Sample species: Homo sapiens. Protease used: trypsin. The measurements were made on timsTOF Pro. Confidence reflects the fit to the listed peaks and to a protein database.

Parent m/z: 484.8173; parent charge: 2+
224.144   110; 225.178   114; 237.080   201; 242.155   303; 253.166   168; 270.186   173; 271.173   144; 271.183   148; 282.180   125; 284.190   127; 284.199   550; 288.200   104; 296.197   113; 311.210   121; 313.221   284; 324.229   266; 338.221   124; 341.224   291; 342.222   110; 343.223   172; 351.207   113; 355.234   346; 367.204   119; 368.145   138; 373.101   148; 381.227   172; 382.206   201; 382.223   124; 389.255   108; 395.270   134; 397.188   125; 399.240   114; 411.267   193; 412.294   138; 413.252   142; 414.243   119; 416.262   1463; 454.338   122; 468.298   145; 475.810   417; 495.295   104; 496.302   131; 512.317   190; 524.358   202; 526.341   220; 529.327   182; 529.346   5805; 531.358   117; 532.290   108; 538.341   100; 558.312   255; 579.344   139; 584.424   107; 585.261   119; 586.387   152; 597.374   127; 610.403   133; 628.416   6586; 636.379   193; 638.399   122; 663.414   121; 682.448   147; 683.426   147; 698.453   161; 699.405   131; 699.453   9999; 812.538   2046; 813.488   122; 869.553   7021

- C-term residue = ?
  Arginine, R.

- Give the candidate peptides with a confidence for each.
  VGLAVLQLR
Est. probability: 0.99
Other possibilities: n/a

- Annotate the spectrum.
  {"699.453": "y6", "869.553": "y8", "628.416": "y5", "529.346": "y4", "812.538": "y7", "416.262": "y3", "284.199": "int. LAV", "475.810": "precursor-H2O²⁺", "355.234": "int. LQL", "512.317": "y4-NH3", "271.173": "y2-NH3", "663.414": "b7-H2O", "399.240": "y3-NH3", "288.200": "y2"}

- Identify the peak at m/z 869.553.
  You are looking at y8 at m/z 869.553, which corresponds to the last 8 residues (GLAVLQLR), charge 1+.

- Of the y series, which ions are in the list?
  y2, y3, y4, y5, y6, y7 and y8.

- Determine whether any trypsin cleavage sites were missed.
  No.